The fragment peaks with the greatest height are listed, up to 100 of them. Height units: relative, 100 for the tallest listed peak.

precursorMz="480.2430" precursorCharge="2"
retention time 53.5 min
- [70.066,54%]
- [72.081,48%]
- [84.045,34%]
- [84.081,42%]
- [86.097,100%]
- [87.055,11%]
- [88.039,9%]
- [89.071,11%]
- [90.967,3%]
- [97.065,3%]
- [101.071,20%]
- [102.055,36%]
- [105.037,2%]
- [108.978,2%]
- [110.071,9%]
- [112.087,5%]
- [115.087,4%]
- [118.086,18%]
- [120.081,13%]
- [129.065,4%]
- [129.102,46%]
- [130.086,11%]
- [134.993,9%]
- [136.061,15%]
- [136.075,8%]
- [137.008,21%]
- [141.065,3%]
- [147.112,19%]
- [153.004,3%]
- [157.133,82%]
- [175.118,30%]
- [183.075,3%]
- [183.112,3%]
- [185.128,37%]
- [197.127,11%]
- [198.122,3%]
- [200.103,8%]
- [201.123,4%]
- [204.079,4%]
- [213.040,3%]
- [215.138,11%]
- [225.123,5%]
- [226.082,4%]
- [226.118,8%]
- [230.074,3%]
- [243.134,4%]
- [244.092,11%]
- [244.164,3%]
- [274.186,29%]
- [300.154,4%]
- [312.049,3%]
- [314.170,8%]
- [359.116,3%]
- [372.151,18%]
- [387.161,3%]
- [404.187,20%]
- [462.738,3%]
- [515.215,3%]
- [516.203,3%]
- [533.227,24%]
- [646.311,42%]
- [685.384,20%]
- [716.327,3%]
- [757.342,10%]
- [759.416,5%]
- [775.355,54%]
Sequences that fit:
#1 ALELENDR - 99%
Chemical formula: C39H66N12O16; Theoretical neutral mass: 958.4720 Da; Precursor error: -0.5 ppm; Intensity explained: 49%; Bond coverage: 5 of 7; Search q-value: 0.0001; Protein match: Lamin-B2 (LMNB2, A0A5F8A330); Residues: 66-73; Residues whose order the peaks leave open: A1-L2, N6-D7
Ion assignments: {"immonium E-H2O": 84.05, "immonium L/I": 86.10, "immonium N": 87.06, "immonium D": 88.04, "immonium E": 102.06, "immonium R-NH3": 112.09, "a2": 157.13, "y1": 175.12, "b2": 185.13, "b3": 314.17, "END internal": 359.12, "y3-NH3": 387.16, "y3": 404.19, "y4-H2O": 515.22, "y4-NH3": 516.20, "y4": 533.23, "y5": 646.31, "y6-H2O": 757.34, "y6": 775.36}

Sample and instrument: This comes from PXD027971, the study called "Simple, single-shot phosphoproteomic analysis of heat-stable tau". Organisms in this study: Macaca mulatta and Rattus norvegicus. Sample details: material: dorsolateral prefrontal cortex; time: 28.6 years of age; age group: aged; extract: heat-stable fraction, total lysate (unenriched). For digestion, trypsin was used. Instrument: Q Exactive.